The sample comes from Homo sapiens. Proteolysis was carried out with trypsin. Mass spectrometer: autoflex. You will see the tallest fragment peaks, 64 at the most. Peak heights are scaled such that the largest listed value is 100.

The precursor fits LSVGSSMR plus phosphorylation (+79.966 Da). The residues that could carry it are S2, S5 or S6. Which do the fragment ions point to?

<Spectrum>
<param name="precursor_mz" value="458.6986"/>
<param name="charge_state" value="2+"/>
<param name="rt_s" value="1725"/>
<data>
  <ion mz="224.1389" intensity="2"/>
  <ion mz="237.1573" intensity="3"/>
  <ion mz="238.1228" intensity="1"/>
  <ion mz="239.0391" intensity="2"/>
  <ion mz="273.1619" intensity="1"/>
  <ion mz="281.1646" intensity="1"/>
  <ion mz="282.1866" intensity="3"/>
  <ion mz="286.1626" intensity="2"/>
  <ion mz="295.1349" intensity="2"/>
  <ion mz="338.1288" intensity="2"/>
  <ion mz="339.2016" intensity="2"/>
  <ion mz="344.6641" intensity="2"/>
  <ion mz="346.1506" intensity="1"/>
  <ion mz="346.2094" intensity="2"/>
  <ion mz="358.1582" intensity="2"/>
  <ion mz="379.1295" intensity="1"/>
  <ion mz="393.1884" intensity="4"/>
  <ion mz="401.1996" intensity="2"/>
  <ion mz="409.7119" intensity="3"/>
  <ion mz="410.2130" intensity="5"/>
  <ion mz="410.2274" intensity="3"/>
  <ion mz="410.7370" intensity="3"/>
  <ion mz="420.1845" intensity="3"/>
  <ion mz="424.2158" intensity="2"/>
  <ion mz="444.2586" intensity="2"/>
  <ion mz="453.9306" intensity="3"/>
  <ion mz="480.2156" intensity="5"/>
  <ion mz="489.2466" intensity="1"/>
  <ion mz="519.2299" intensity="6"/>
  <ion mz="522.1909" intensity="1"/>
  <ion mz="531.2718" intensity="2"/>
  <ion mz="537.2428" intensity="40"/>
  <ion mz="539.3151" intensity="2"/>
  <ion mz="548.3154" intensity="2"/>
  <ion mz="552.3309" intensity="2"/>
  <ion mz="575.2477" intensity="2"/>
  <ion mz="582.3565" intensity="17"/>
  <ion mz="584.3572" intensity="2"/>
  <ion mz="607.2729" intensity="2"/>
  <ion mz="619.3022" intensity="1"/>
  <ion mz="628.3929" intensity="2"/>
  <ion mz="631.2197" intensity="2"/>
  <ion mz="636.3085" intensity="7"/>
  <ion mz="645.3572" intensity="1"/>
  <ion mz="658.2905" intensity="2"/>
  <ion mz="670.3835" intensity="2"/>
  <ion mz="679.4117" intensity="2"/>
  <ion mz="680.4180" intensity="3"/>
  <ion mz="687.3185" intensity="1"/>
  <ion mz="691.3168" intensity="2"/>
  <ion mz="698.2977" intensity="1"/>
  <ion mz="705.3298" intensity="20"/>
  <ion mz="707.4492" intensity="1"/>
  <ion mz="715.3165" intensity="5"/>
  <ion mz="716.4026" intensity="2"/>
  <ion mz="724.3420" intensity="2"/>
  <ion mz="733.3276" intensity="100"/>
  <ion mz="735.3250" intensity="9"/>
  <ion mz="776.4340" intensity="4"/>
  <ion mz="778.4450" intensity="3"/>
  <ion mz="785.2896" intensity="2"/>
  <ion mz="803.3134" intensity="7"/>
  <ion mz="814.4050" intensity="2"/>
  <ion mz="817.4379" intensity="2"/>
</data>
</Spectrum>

With the modification at S2, the peptide reads LS[+79.9663]VGSSMR. Ion(s) y(4) at 480.2156, y(5) at 537.2428 and y(6) at 636.3085: match for S2, no match for S5. What is seen for y(4) at 480.2156, y(5) at 537.2428 and y(6) at 636.3085 fits S2 and does not fit S6.

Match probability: 0.99
Fragment ions:
282.1866: b(3)-H3PO4
339.2016: b(4)-H3PO4
393.1884: y(3)
409.7119: prec-H3PO4^2
480.2156: y(4)
519.2299: y(5)-H2O
537.2428: y(5)
636.3085: y(6)
705.3298: y(7)-H3PO4
785.2896: y(7)-H2O
803.3134: y(7)